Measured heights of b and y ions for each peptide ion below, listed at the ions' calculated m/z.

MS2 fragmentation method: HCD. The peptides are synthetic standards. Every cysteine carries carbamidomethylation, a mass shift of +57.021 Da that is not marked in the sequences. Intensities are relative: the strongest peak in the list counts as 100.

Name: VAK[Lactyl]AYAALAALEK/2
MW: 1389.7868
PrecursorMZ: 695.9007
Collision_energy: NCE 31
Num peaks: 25
147.113 24 y1
171.113 30 b2
276.155 15 y2
371.229 100 b3
374.205 1 b7^2
389.239 11 y3
442.266 21 b4
460.277 30 y4
510.790 1 y10^2
531.314 22 y5
558.327 4 b11^2
605.329 6 b5
610.848 8 y11^2
644.398 16 y6
676.366 6 b6
715.435 29 y7
747.404 2 b7
786.472 58 y8
860.488 1 b8
931.525 2 b9
949.535 89 y9
1002.562 2 b10
1020.572 82 y10
1220.688 15 y11
1291.726 2 y12

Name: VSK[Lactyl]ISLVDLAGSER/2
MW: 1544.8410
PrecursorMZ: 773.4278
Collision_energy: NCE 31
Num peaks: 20
175.119 100 y1
187.108 19 b2
304.162 8 y2
387.224 49 b3
391.194 5 y3
448.215 20 y4
500.308 12 b4
519.252 6 y5
578.335 1 b11^2
587.340 3 b5
632.336 34 y6
700.424 1 b6
747.363 33 y7
846.432 39 y8
959.516 26 y9
1046.548 95 y10
1098.641 4 b10
1159.632 48 y11
1359.748 4 y12
1371.737 3 b13

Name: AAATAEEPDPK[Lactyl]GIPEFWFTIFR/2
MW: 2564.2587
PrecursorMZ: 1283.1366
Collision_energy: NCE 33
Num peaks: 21
143.081 6 b2
175.119 14 y1
214.119 10 b3
315.166 12 b4
322.187 6 y2
386.203 5 b5
435.271 6 y3
515.246 5 b6
536.319 7 y4
644.289 2 b7
683.388 2 y5
855.456 5 y13^2
869.467 10 y6
1016.535 13 y7
1145.578 2 y8
1242.631 100 y9
1355.715 8 y10
1412.736 24 y11
1612.852 4 y12
1709.905 49 y13
1921.985 13 y15

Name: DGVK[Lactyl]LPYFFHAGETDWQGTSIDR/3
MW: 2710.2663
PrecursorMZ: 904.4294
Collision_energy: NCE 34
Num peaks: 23
173.056 13 b2
175.119 75 y1
272.124 38 b3
290.146 12 y2
472.240 42 b4
490.262 13 y4
591.310 11 y5
648.331 36 y6
776.390 16 y7
786.856 29 y14^2
933.924 13 y16^2
962.469 72 y8
1015.456 8 y17^2
1063.982 97 y18^2
1077.496 18 y9
1120.524 24 y19^2
1178.544 25 y10
1220.582 19 y20^2
1307.586 10 y11
1364.608 100 y12
1435.645 87 y13
1572.704 45 y14
1719.772 13 y15

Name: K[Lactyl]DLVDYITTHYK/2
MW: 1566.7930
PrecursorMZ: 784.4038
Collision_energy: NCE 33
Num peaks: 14
147.113 18 y1
310.176 13 y2
316.150 100 b2
429.234 91 b3
447.235 32 y3
548.283 17 y4
643.330 7 b5
649.330 30 y5
762.414 21 y6
925.478 32 y7
1040.505 69 y8
1139.573 36 y9
1252.657 21 y10
1367.684 17 y11

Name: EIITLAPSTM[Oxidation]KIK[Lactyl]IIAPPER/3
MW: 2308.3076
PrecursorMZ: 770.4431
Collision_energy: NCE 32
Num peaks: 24
175.119 23 y1
243.134 25 b2
249.637 3 y4^2
285.156 3 y5^2
304.162 3 y2
356.218 1 b3
398.240 1 y7^2
401.214 9 y3
498.267 100 y4
569.304 50 y5
601.328 2 b11^2
682.388 48 y6
742.929 1 y12^2
786.445 2 y13^2
795.472 25 y7
834.971 22 y14^2
870.490 11 y15^2
926.519 1 b9
927.032 2 y16^2
995.588 35 y8
1073.555 1 b10
1108.672 10 y9
1201.650 1 b11
1236.767 1 y10

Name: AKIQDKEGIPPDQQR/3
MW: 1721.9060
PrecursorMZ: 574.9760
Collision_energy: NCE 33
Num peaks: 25
175.119 13 y1
200.139 38 b2
303.178 3 y2
313.223 4 b3
322.162 14 y5^2
370.688 100 y6^2
431.236 12 y3
435.738 2 b8^2
441.282 3 b4
492.280 1 b9^2
546.263 8 y4
556.309 4 b5
584.309 2 y10^2
589.332 4 b11^2
643.316 52 y5
684.404 4 b6
705.852 2 y12^2
740.369 84 y6
762.394 2 y13^2
853.453 2 y7
870.468 5 b8
910.474 5 y8
983.552 20 b9
1039.517 2 y9
1282.639 1 y11

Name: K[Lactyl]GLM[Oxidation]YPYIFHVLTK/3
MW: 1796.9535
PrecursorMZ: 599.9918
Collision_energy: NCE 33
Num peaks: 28
147.113 29 y1
248.160 26 y2
258.145 40 b2
259.636 4 b4^2
299.190 13 y5^2
361.245 27 y3
371.229 59 b3
372.724 20 y6^2
389.694 7 b6^2
429.266 7 y7^2
460.313 33 y4
518.264 66 b4
559.324 43 y9^2
597.372 49 y5
640.856 9 y10^2
669.831 9 b10^2
681.328 100 b5
714.373 8 y11^2
719.365 5 b11^2
744.440 84 y6
778.380 20 b6
857.524 55 y7
941.444 29 b7
1020.588 30 y8
1054.528 8 b8
1117.641 67 y9
1201.596 9 b9
1280.704 21 y10

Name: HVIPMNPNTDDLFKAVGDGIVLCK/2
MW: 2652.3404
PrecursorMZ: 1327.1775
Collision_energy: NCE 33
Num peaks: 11
147.113 35 y1
237.135 100 b2
307.143 68 y2
350.219 87 b3
420.228 57 y3
519.296 40 y4
689.401 50 y6
710.405 15 y13^2
861.450 34 y8
960.518 20 y9
1031.555 17 y10

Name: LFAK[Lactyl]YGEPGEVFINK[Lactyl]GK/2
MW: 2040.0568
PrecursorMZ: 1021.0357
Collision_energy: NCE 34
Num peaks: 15
147.113 10 y1
204.134 9 y2
261.160 33 b2
332.197 8 b3
404.250 12 y3
518.293 32 y4
532.313 15 b4
631.377 18 y5
778.446 27 y6
877.514 9 y7
881.440 6 b7
1063.578 7 y9
1160.631 100 y10
1346.695 36 y12
1509.758 19 y13

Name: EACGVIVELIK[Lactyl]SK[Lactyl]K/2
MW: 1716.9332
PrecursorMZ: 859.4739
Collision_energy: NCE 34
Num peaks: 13
147.113 19 y1
201.087 32 b2
347.229 17 y2
418.139 14 b4
434.261 54 y3
634.377 64 y4
747.461 25 y5
860.545 23 y6
989.588 53 y7
1088.656 77 y8
1201.740 100 y9
1300.809 9 y10
1357.830 21 y11

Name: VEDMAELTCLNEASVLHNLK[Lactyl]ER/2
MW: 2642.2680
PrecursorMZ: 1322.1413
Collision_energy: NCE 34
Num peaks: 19
175.119 56 y1
229.118 32 b2
304.162 18 y2
344.145 100 b3
475.186 13 b4
504.278 36 y3
546.223 28 b5
617.362 31 y4
675.265 31 b6
731.405 65 y5
788.349 14 b7
868.464 92 y6
981.548 89 y7
1080.616 30 y8
1167.648 61 y9
1238.685 42 y10
1367.728 39 y11
1481.771 50 y12
1594.855 29 y13